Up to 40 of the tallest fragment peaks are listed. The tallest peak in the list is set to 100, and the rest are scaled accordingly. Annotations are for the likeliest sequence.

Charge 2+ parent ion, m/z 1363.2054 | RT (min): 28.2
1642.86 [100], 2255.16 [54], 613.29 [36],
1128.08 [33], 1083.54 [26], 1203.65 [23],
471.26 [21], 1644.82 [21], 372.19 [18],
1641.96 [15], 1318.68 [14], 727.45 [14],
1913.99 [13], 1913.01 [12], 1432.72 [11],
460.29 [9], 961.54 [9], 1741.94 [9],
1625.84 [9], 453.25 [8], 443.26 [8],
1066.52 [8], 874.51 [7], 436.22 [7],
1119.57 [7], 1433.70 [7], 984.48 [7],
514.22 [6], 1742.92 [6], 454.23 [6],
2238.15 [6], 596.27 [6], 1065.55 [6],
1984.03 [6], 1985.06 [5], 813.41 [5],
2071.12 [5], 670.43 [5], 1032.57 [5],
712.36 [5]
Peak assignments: {"460.29": "y4", "670.43": "y6", "727.45": "y7", "874.51": "y8", "961.54": "y9", "1032.57": "y10", "1203.65": "y12", "1318.68": "y13", "1432.72": "y14", "1642.86": "y16", "1741.94": "y17", "1913.01": "y19", "1984.03": "y20", "2255.16": "y23", "1128.08": "y23(2+)", "372.19": "b4", "471.26": "b5", "813.41": "b9", "984.48": "b11", "1083.54": "b12", "443.26": "y4-NH3", "1625.84": "y16-NH3", "1119.57": "y23-NH3(2+)", "453.25": "b5-H2O", "454.23": "b5-NH3", "1065.55": "b12-H2O", "1066.52": "b12-NH3", "514.22": "internal PSSAGN"}
Sequences that fit: {"ATAQVPSSAGNVPINN[+0.9840]GNASFGPITLAR": "very high, 98%"}
Modifications: deamidation on N16
Theoretical neutral mass: 2724.3831 Da
Precursor mass error: +4.8 ppm
Cleavages seen: 15 of 27
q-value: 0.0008

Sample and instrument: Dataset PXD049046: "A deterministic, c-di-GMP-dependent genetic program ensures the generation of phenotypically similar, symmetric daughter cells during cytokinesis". Source organism: Myxococcus xanthus. Digestion enzyme: trypsin. The mass spectrometer used was Orbitrap Exploris 480, with HCD as the fragmentation method.